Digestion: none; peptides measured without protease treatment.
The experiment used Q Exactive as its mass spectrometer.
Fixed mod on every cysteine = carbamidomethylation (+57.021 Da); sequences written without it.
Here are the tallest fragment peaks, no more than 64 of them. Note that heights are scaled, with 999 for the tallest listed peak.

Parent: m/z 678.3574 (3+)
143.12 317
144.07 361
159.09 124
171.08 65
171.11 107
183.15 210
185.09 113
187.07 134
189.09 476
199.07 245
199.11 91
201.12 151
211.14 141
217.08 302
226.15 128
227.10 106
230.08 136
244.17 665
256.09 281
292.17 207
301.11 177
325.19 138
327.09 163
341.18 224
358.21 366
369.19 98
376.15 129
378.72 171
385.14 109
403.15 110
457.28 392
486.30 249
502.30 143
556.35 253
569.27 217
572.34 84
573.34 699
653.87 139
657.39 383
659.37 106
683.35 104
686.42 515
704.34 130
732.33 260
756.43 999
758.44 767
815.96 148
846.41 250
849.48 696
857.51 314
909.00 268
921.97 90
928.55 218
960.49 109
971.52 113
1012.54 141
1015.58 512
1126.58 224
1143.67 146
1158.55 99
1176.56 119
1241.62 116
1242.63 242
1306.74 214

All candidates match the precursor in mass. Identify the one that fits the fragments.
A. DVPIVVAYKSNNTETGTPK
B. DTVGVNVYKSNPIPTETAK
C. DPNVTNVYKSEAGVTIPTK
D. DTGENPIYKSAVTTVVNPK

Chosen: D (DTGENPIYKSAVTTVVNPK).

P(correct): 0.99
Fragment annotation:
143.12,int(AV-CO)
171.11,int(AV)
183.15,int(PI-CO)
187.07,int(GE)
189.09,a2
199.07,b2-H2O
201.12,int(VT)
211.14,int(PI)
217.08,b2
226.15,y2-H2O
244.17,y2
256.09,b3-H2O
292.17,int(YK)
301.11,int(GEN)
325.19,int(NPI)
341.18,y3-NH3
358.21,y3
385.14,b4-H2O
403.15,b4
457.28,y4
502.30,int(PIYK)
556.35,y5
572.34,y11++
653.87,y12++
657.39,y6
758.44,y7
815.96,y15++
857.51,y8
909.00,y17++
928.55,y9
1015.58,y10
1143.67,y11
1158.55,b11-H2O
1176.56,b11
1306.74,y12